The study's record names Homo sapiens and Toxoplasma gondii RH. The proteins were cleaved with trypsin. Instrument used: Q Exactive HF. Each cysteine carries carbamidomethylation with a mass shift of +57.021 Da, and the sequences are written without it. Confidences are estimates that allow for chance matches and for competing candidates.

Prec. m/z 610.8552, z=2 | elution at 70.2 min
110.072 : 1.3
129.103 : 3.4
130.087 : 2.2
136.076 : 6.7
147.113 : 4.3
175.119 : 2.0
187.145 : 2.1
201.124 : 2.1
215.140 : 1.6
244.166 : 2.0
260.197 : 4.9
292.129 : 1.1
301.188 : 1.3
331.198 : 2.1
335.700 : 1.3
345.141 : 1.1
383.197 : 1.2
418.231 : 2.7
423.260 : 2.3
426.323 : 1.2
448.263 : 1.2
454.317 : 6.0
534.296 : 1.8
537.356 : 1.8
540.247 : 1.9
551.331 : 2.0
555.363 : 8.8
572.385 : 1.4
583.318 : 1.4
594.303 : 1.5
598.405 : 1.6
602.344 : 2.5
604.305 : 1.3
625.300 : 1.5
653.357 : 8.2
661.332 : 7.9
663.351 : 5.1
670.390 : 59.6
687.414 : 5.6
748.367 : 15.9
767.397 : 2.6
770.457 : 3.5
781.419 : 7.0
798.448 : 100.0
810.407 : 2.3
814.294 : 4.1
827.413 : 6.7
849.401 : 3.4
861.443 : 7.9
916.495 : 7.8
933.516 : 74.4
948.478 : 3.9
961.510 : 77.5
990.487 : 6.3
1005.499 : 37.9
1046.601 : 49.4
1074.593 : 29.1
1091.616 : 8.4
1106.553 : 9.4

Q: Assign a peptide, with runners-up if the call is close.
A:
1) RIALTDQYLK	very high

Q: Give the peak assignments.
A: {"y1": 147.113, "y2": 260.197, "y3": 423.260, "y6": 767.397, "b4": 454.317, "b5": 555.363, "b6": 670.390, "b6^2": 335.700, "b7": 798.448, "b8": 961.510, "b9": 1074.593, "y1-18": 129.103, "y1-17": 130.087, "y4-17": 534.296, "y8-18": 933.516, "y9-18": 1046.601, "b5-18": 537.356, "b6-17": 653.357, "b7-17": 781.419, "a4": 426.323, "a7": 770.457, "p-17^2": 602.344, "internal-QY": 292.129, "internal-TDQ": 345.141, "imm. Y": 136.076}
Likely co-fragmented peptide: LTGSLSGWSSPK, charge 2, m/z 610.32; its peaks: b2 215.140, y2 244.166, y3 331.198, y4 418.231, y6 661.332, y7 748.367, y8 861.443, y9 948.478, y10 1005.499, y11 1106.553